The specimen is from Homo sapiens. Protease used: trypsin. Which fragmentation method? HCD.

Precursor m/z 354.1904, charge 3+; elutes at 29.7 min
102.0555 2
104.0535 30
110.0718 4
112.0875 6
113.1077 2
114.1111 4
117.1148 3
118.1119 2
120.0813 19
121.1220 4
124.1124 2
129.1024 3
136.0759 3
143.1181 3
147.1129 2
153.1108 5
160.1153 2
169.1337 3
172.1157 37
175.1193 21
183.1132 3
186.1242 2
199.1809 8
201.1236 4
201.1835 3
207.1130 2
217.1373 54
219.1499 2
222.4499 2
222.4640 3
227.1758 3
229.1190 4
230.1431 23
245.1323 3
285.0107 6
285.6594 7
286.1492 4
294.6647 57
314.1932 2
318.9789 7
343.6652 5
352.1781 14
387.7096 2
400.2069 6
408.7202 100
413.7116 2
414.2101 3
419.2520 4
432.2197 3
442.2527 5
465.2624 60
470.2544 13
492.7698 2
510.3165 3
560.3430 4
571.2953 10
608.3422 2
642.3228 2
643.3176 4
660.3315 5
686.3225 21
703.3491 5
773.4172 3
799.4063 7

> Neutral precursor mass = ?
Result 1059.549 Da; calc: (m/z − 1.00728) × 3.

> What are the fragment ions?
y1: 175.1193
y3²⁺: 230.1431
y4²⁺: 294.6647
y5: 703.3491
y5²⁺: 352.1781
y6²⁺: 408.7202
y7²⁺: 465.2624
b2: 245.1323
y2-NH3: 286.1492
y3-NH3: 442.2527
y4-NH3: 571.2953
y4-H2O²⁺: 285.6594
y5-NH3: 686.3225
y5-NH3²⁺: 343.6652
y6-NH3: 799.4063
y6-NH3²⁺: 400.2069
a2: 217.1373
internal-LI-CO: 199.1809
internal-IN(deam)-CO: 201.1236
internal-LI: 227.1758
internal-IN(deam): 229.1190
internal-ERQ: 414.2101
imm(E): 102.0555
imm(M): 104.0535
imm(R-NH3): 112.0875

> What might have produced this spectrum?
1) MLIN(deam)ERQR	0.99

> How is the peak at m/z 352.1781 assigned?
mz=352.1781; ion=y5²⁺; description=the last 5 residues (NERQR), charge 2+

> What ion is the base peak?
The peak at m/z 408.7202 is the ion y6²⁺, which here means the last 6 residues (INERQR), charge 2+.

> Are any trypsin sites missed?
1, on the C-terminal side of R6.